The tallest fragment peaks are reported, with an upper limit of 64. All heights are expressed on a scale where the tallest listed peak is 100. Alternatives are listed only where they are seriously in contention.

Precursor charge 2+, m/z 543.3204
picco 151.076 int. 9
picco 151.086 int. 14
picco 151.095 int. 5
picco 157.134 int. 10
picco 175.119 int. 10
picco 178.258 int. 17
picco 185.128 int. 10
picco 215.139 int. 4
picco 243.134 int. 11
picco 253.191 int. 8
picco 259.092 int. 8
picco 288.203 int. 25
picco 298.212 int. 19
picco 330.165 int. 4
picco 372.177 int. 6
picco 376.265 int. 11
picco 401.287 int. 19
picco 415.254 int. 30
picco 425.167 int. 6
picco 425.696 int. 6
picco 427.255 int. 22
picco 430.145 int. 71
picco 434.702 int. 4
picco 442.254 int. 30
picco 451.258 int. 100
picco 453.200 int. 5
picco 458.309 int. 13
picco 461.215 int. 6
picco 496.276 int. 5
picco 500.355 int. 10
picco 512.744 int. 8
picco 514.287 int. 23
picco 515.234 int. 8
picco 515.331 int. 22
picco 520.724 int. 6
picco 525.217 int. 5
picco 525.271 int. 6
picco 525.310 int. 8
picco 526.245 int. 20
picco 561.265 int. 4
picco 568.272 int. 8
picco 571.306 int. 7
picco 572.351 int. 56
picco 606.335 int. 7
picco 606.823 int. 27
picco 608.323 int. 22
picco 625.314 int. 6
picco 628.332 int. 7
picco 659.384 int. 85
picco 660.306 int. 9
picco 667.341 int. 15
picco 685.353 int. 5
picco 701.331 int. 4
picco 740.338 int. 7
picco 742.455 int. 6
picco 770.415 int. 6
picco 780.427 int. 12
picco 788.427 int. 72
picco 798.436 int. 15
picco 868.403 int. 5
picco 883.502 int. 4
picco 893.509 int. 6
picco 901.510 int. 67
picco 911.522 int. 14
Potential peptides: {"AIIESGGGILR": "confident"}
Molecular formula: C47H84N14O15; Calculated mass: 1084.6241 Da; Error: +2.0 ppm; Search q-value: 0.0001; Precursor neutral mass: 1084.626 Da; Residues whose order the peaks leave open: A1-I2
What each peak is:
- 157.134: a2
- 175.119: y1
- 185.128: b2
- 215.139: IE-28 internal
- 243.134: IE internal
- 288.203: y2
- 298.212: b3
- 330.165: IES internal
- 401.287: y3
- 427.255: b4
- 442.254: y9-18(2+)
- 451.258: y9(2+)
- 458.309: y4
- 496.276: b5-18
- 514.287: b5
- 515.331: y5
- 571.306: b6
- 572.351: y6
- 628.332: b7
- 659.384: y7
- 667.341: b8-18
- 685.353: b8
- 770.415: y8-18
- 780.427: b9-18
- 788.427: y8
- 798.436: b9
- 883.502: y9-18
- 893.509: b10-18
- 901.510: y9
- 911.522: b10

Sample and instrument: This one is from Homo sapiens. Sample details: material: brain tumor tissue; clinical group: medulloblastoma; extract: HLA class I immunoprecipitation (W6/32). A protease was not used on the sample before the peptides were measured. The fragmentation method was CID, and the measurements were made on Orbitrap Fusion Lumos.